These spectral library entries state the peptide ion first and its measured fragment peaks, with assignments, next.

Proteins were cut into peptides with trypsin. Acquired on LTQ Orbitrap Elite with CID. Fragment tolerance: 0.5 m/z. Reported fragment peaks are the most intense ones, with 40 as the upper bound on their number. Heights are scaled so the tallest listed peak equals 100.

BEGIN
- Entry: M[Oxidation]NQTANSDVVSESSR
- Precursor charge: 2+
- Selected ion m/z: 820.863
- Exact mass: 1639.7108
565.31|100 <y5>;1079.68|64 <y10>;
1251.69|46 <y12>;664.38|45 <y6>;
965.48|36 <y9>;1150.63|35 <y11>;
763.51|29 <y7>;878.44|24 <b8 or y8>;
349.25|20 <y3>;1076.49|15 <b10>;
478.35|14 <y4>;491.22|14 <b4>;
1059.60|14 <b10-NH3>;390.34|13 <b3>;
788.90|13;779.88|12;
977.44|10 <b9>;1379.79|10 <y13 or b13>;
762.70|8;780.48|8;
960.49|8 <b9-NH3>;1058.61|7 <b10-H2O>;
785.99|7;562.25|7 <b5>;
1133.61|6 <y11-NH3>;771.39|6;
1233.68|6 <y12-H2O>;794.01|6;
681.54|6 <y13-H2O++>;785.33|6;
1062.62|5 <y10-NH3>;262.21|5;
544.27|5 <b5-H2O>;473.11|5 <b4-H2O>;
1041.76|5;1234.60|5;
729.39|5;746.43|5;
754.51|5;959.55|5 <b9-H2O>
END
Conf.: very high

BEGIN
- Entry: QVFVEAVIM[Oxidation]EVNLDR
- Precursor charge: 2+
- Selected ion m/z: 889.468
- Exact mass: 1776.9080
1005.60|100 <y8>;517.35|50 <y4>;
828.50|47;1175.70|40 <y10>;
1104.65|38 <y9>;1304.77|34 <y11>;
848.69|33;745.49|32 <y6>;
773.46|23 <b7>;616.42|22 <y5>;
1261.60|22 <b11>;756.48|19 <b7-NH3>;
1550.87|19 <y13>;755.55|18 <b7-H2O>;
657.39|15 <b6-NH3>;1006.60|14 <y8 M+1>;
1488.83|12 <b13>;674.49|12 <b6>;
586.38|11 <b5-NH3>;656.41|11 <b6-H2O>;
1403.84|10 <y12>;1033.62|10 <b9>;
1176.78|10 <y10 M+1>;585.45|9 <b5-H2O>;
857.53|9;645.46|9;
375.39|9 <b3>;1262.71|8 <b11 M+1>;
941.73|8;1305.73|8 <y11 M+1>;
457.35|8 <b4-NH3>;1105.67|7 <y9 M+1>;
1162.77|7 <b10>;829.59|7;
1375.82|6 <b12>;403.32|6 <y3>;
892.49|6 <y7>;518.41|6 <y4 M+1>;
575.26|5 <a5>;456.31|5 <b4-H2O>
END
Conf.: very high

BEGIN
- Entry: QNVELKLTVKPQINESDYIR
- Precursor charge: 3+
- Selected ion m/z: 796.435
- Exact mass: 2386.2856
617.94|100 <y10++>;838.73|89 <y14++>;
1234.64|87 <y10>;902.91|63 <y15++>;
1235.63|62 <y10 M+1>;681.99|62 <y11++>;
1023.92|53 <y17++>;896.43|49 <y7>;
959.35|44 <y16++>;1009.56|35 <y8>;
451.36|34 <y3>;1073.35|34 <y18++>;
960.32|34;454.23|29 <b4-NH3>;
653.33|27 <y5>;1010.59|25 <y8 M+1>;
1024.69|25;731.56|23 <y12++>;
568.57|22 <b10-H2O++>;453.31|22 <b4-H2O>;
716.07|21 <y18+++>;618.88|21;
961.21|20;897.51|19 <y7 M+1>;
609.51|19;1007.53|19 <b9-H2O>;
1236.63|18;683.00|17;
567.22|17 <b5-NH3>;839.49|17;
903.67|17;1041.69|16 <b18-H2O++>;
640.05|16 <y16+++>;1136.76|15;
1008.61|14;325.13|14 <b3-NH3>;
566.31|14 <y4>;736.33|14;
668.84|13;808.48|13 <b7-NH3>
END
Conf.: very high

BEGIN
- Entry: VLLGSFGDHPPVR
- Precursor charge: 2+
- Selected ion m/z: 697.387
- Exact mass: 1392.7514
468.33|100 <y4>;591.44|88 <y11++>;
605.41|59 <y5>;926.56|45 <b9>;
535.11|31 <y10++>;667.20|25;
1068.52|24 <y10>;665.63|22;
624.00|19;924.47|18 <y8>;
777.52|18 <y7>;1219.74|18 <b12>;
898.57|17;408.31|17;
776.75|16;656.91|16;
927.37|15 <b9 M+1>;925.72|15;
469.20|15 <y4 M+1>;497.29|14;
507.26|14;635.20|13;
606.48|13 <y5 M+1>;653.86|13;
617.19|13;770.34|13;
738.68|12;235.18|12;
661.13|12;715.75|12;
598.02|12;909.47|12;
830.79|11;731.99|11;
266.24|11;659.41|11;
1181.64|11 <y11>;638.68|10;
213.17|10 <b2>;900.50|10
END
Conf.: very high

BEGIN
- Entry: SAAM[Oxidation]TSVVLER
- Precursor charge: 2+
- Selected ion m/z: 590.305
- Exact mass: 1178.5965
502.28|100 <y9-H2O++>;803.46|84 <y7>;
702.43|79 <y6>;511.26|73 <y9++>;
516.33|66 <y4>;417.26|52 <y3>;
615.40|36 <y5>;549.34|28;
466.73|25 <y8-H2O++>;950.53|25 <y8>;
558.36|24;475.78|20 <y8++>;
460.16|18 <b5-H2O>;646.41|18;
377.26|17 <b4>;745.24|16;
932.52|16 <y8-H2O>;563.00|15;
628.34|15;664.14|15;
304.20|14 <y2>;547.32|13;
493.26|12;1021.56|12 <y9>;
763.37|12 <b8>;478.19|11 <b5>;
546.64|11;230.04|11 <b3>;
563.77|11;540.55|10;
858.42|10 <b9-H2O>;785.44|9 <y7-H2O>;
237.20|8;843.53|8;
942.69|8;554.92|8;
470.26|7;219.08|7;
414.20|7;537.77|7 <y10-H2O++>
END
Conf.: very high